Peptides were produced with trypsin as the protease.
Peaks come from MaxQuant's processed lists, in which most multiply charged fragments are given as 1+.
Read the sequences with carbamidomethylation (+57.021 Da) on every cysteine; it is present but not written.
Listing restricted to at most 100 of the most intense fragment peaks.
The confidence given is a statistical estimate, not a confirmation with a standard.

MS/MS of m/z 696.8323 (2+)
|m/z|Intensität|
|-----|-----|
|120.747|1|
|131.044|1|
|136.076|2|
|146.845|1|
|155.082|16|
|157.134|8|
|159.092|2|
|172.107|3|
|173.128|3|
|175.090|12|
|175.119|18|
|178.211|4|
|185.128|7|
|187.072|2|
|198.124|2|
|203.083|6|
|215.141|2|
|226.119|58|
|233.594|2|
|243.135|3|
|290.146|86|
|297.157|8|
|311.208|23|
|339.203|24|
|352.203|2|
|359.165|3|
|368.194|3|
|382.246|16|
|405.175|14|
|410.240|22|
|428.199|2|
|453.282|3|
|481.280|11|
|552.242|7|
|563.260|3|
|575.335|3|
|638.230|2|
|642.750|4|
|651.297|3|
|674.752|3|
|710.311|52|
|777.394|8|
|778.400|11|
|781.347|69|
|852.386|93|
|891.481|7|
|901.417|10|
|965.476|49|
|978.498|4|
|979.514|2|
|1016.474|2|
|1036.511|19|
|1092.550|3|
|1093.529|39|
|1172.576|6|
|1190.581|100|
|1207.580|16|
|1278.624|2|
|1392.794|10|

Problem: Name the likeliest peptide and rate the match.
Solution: MAPGALAAGTFN[+0.9840]DR, confident, 99%

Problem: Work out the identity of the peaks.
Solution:
175.119 y1
290.146 y2
405.175 y3
552.242 y4
710.311 y6
781.347 y7
852.386 y8
965.476 y9
1036.511 y10
1093.529 y11
1190.581 y12
203.083 b2
428.199 b5
1172.576 y12-H2O
175.090 a2
155.082 internal PG
157.134 internal AL-CO
185.128 internal AL
226.119 internal APG
297.157 internal APGA
339.203 internal PGAL
410.240 internal PGALA
481.280 internal PGALAA

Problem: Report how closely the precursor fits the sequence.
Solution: The m/z should be 696.8325 in theory, so the error is -0.2 ppm.

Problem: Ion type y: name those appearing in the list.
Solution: y1, y2, y3, y4, y6, y7, y8, y9, y10, y11 and y12.

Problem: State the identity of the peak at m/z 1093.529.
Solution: That's y11 at m/z 1093.529, in other words the last 11 residues (GALAAGTFNDR), charge 1+.

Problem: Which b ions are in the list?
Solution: b2 and b5.